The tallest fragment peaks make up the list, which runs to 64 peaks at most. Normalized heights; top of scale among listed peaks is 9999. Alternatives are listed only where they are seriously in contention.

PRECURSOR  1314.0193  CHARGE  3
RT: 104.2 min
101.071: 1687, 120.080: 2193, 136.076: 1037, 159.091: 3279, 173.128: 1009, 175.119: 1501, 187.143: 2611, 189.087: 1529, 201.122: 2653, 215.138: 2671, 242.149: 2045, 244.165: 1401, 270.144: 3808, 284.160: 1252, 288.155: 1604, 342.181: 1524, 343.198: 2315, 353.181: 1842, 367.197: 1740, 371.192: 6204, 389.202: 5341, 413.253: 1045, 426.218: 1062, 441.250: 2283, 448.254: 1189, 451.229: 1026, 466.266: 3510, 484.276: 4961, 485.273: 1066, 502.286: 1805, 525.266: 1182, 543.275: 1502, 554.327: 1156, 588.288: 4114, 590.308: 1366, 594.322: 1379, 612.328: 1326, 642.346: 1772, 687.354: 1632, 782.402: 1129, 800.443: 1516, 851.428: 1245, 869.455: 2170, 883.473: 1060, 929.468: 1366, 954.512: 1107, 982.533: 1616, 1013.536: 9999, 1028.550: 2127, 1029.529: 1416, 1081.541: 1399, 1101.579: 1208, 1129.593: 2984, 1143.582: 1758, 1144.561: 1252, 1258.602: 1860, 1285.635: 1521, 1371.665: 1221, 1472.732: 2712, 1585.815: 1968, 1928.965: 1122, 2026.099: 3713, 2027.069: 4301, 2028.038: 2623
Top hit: STVTLQPTSGSLVNLTEWPPFVITLDDVELVHFER
Estimated confidence: almost certain, 99%
Modified residues: none | Formula: C180H279N43O56 | Calculated mass: 3939.0306 Da | Precursor mass error: +1.4 ppm | Share of listed intensity explained: 60% | Backbone bonds with an ion: 15 of 34 | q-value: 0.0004 | Protein: FACT complex subunit spt16 (dre4, Q8IRG6) | Residues whose order the peaks leave open: S1-T2, Q6-W18, P19-V22, T24-L25, V28-E29, F33-E34
Annotated peaks: 101.071 = imm Q | 120.080 = imm F | 159.091 = imm W | 173.128 = int. TV-CO | 175.119 = y1 | 187.143 = int. TL-CO | 189.087 = b2 | 201.122 = int. TV | 215.138 = int. TL | 242.149 = int. LQ | 270.144 = b3-H2O | 288.155 = b3 | 342.181 = int. PPF | 343.198 = int. TLQ | 371.192 = b4-H2O | 389.202 = b4 | 441.250 = int. PPFV | 451.229 = y3 | 484.276 = b5-H2O | 502.286 = b5 | 543.275 = int. PTSGSL | 588.288 = y4 | 612.328 = b6-H2O | 687.354 = y5 | 800.443 = y6 | 1013.536 = y17++ | 1028.550 = y8 | 1143.582 = y9 | 1258.602 = y10 | 1472.732 = y12 | 1585.815 = y13

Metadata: Sample species: Drosophila melanogaster. Digestion was done with trypsin. Fragment spectra were generated by HCD and measured on Q Exactive.